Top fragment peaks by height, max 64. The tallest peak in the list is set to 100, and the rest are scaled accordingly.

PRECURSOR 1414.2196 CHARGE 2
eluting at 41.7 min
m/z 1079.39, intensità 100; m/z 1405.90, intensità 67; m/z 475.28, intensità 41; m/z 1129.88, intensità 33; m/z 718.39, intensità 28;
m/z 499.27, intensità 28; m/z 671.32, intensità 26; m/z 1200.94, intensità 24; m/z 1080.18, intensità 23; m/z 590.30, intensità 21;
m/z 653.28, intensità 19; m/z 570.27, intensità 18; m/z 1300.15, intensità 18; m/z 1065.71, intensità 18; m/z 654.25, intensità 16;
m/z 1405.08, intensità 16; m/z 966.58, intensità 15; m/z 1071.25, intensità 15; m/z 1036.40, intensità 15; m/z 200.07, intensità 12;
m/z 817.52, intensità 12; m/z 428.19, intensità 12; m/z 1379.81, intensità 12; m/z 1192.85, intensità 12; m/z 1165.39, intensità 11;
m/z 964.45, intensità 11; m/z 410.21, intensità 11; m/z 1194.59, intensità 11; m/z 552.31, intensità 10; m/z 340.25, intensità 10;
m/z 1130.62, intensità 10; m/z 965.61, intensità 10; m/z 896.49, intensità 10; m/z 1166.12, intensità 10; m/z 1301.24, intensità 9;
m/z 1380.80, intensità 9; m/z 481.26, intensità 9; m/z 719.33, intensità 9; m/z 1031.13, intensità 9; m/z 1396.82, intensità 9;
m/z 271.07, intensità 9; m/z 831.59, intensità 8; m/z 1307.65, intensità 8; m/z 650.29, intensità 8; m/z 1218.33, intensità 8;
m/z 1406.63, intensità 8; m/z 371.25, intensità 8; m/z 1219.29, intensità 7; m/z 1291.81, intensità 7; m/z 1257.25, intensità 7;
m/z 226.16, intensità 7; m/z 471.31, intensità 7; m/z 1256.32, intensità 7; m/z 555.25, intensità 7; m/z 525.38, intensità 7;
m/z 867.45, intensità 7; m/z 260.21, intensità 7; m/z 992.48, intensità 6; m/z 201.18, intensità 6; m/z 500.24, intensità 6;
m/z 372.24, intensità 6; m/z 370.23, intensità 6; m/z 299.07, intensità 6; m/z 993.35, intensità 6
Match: EVAQAATPQNPVNQGKETFVQDSQLK
Estimated confidence: 99%
Mods: none | Calculated mass: 2826.4148 Da | Precursor error: +3.5 ppm | Order not shown by the fragments: E1-V2, A3-Q4, P8-Q9, N10-Q14, G15-K16, E17-T18, S23-Q24, L25-K26
Matched peaks:
260.21 → y2
370.23 → y3-H2O
371.25 → y3-NH3
410.21 → b4-H2O
428.19 → b4
471.31 → a5
475.28 → y4
481.26 → b5-H2O
499.27 → b5
500.24 → b5 M+1
552.31 → b6-H2O
570.27 → b6
590.30 → y5
653.28 → b7-H2O
671.32 → b7
718.39 → y6
719.33 → y6 M+1
817.52 → y7
896.49 → b9
964.45 → y8
966.58 → y17++
992.48 → b10-H2O
1079.39 → y19++
1129.88 → y20++
1165.39 → y21++
1194.59 → y10
1300.15 → y24++
1379.81 → y12
1380.80 → y12 M+1
1405.08 → parent-H2O++

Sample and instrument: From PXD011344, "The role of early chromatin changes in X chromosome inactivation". Source species: Mus musculus. Sample conditions: strain: TX1072 female embryonic stem cell line or derived clone; material: embryonic stem cell nuclear extract; extract: anti-FLAG immunoprecipitation, on-bead digest. For digestion, trypsin was used. How were the spectra acquired? On Orbitrap Fusion, using HCD. Fragment masses are of low resolution, good to about 0.5 m/z.